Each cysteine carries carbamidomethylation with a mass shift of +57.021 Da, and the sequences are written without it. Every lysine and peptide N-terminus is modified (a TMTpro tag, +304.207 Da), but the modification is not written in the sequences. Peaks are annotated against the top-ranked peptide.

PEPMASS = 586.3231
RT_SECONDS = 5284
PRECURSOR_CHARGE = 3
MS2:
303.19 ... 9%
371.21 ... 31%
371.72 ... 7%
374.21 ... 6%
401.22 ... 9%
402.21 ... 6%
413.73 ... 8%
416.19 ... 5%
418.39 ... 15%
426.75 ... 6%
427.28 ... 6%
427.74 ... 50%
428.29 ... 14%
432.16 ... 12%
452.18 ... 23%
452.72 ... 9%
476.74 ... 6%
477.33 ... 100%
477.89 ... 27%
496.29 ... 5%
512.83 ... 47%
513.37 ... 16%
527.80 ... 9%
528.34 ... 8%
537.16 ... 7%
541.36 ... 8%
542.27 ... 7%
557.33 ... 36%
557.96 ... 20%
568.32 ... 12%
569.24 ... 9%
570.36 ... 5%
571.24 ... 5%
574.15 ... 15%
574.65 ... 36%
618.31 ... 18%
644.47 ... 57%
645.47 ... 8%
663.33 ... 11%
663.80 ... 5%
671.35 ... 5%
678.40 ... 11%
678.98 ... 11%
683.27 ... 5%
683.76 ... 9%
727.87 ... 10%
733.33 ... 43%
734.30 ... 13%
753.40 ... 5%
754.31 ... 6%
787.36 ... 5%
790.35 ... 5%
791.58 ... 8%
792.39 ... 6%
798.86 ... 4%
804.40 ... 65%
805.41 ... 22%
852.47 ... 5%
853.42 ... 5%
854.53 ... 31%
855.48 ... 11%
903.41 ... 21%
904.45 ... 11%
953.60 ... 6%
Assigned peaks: y2 +QR 303.19, y3 +E 432.16, y4 +W 618.31, y5 +D 733.33, y6 +A 804.40, y7 +V 903.41, y7++ 452.18, y9++ +PL 557.33, b1 +L 418.39, b3 +PE 644.47, b4++ +P 371.21, b5 +L 854.53, b5++ 427.74, b6 +V 953.60, b6++ 477.33, b7++ +A 512.83, b9++ +DW 663.33, b10++ +E 727.87, y6-NH3 787.36, b3 13C 645.47, y5 13C 734.30, y6 13C 805.41, b5 13C 855.48, y7 13C 904.45
Peptide call: LPEPLVADWEQR
Estimated probability: 0.99
Modifications: only the fixed ones
Molecular formula: C74[13C]7H126N18[15N]2O23
Theoretical neutral mass: 1755.9480 Da
Error: -0.3 ppm
Explained intensity: 65%
Backbone bonds with an ion: 9 of 11
Protein: MrfA-like Zn-binding domain-containing protein (KY5_6043, A0A291QH79)
Location: 445-456
Organism: Streptomyces formicae
Measured neutral mass: 1755.947 Da

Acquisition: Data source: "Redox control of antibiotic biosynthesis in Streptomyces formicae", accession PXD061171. Derived from Streptomyces formicae. Sample conditions: material: whole-cell biomass; medium: SFM agar; time: 5 days growth. Cleavage enzyme: trypsin. The instrument was Orbitrap Eclipse, and the fragmentation method was CID. MS2 resolution: low (0.5 m/z tolerance).